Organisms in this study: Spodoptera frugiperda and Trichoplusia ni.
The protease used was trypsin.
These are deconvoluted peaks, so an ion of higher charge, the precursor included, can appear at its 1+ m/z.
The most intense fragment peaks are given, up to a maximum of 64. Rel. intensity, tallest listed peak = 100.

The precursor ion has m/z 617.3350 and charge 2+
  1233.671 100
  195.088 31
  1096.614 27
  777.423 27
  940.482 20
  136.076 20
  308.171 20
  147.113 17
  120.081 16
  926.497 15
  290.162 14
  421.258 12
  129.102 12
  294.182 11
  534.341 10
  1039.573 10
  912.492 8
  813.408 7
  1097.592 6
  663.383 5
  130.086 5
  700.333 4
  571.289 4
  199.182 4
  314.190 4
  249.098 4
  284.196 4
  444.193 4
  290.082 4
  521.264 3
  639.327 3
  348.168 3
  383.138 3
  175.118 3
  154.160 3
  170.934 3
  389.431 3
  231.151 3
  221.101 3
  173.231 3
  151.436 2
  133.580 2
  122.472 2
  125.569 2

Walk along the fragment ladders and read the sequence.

The neutral mass is 1232.655 Da for the 2+ precursor at m/z 617.3350.

Reading the y ions from the C-terminus, with water plus a proton (19.018) as the start:
y1 147.113: +128.095 = K
y2 294.182: +147.069 = F
y4 571.289: +277.107 = perhaps N + Y (order unknown)
y5 700.333: +129.044 = E
y6 813.408: +113.075 = L/I
y7 926.497: +113.089 = L/I
y8 1039.573: +113.076 = L/I
y9 1096.614: +57.041 = G
Delta mass, final y ion to intact peptide (MH+): 137.05 = H

b series, N-terminal end first, starting from the mass of a proton (1.007):
b2 195.088: +194.081 = perhaps G + H (order unknown)
b3 308.171: +113.083 = L/I
b4 421.258: +113.087 = L/I
b5 534.341: +113.083 = L/I
b6 663.383: +129.042 = E
b7 777.423: +114.040 = N
b8 940.482: +163.059 = Y
End of the b ladder to MH+ - H2O: 275.17 = perhaps F + K (order unknown)

The spectrum matches HGIILENYFK, whose calculated mass is 1232.655 Da. Note that the steps do not separate L from I.

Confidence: 99%
Ion assignments: immonium F (120.081); y1-18 (129.102); y1-17 (130.086); immonium Y (136.076); y1 (147.113); b2 (195.088); GII internal (284.196); b3-18 (290.162); y2 (294.182); b3 (308.171); b4 (421.258); b5 (534.341); y4 (571.289); b6 (663.383); y5 (700.333); b7 (777.423); y6 (813.408); a8 (912.492); y7 (926.497); b8 (940.482); y8 (1039.573); y9 (1096.614); parent (1233.671)